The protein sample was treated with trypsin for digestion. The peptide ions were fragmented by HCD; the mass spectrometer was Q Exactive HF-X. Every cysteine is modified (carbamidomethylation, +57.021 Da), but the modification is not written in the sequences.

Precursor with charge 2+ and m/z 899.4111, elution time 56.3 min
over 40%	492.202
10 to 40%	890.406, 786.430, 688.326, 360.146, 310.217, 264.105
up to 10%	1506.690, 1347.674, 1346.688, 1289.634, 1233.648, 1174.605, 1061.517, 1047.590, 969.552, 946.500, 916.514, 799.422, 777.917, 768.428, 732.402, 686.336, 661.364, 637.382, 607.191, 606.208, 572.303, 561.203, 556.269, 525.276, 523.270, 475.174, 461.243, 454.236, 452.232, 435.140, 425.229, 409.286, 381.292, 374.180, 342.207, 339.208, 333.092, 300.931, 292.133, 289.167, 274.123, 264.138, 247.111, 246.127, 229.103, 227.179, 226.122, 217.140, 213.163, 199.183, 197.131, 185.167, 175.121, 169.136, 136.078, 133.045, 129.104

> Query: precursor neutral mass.
In daltons, 1796.808, from (m/z − 1.00728) × 2.

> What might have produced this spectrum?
{"QYCGDLDFLYAYNR": "secure"}

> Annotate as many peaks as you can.
prec-18^2 (890.41); y5 (686.34); y4 (523.27); y8 (1061.52); y7 (946.50); a2 (264.14); int(CGD) (333.09); y12 (1506.69); b5-17 (607.19); b3-17 (435.14); y9 (1174.61); C(cam) immonium (133.05); y6 (799.42); y3 (452.23); b2 (292.13); b2-18 (274.12); y1 (175.12); y2 (289.17); b5-18 (606.21); Y immonium (136.08); y10 (1289.63)
Another precursor seems to contribute: LLPQLDATTIASIKENA [z=2] - b2 (227.18); y4 (461.24); y6 (661.36); y7 (732.40); y10 (1047.59); y12 (1233.65)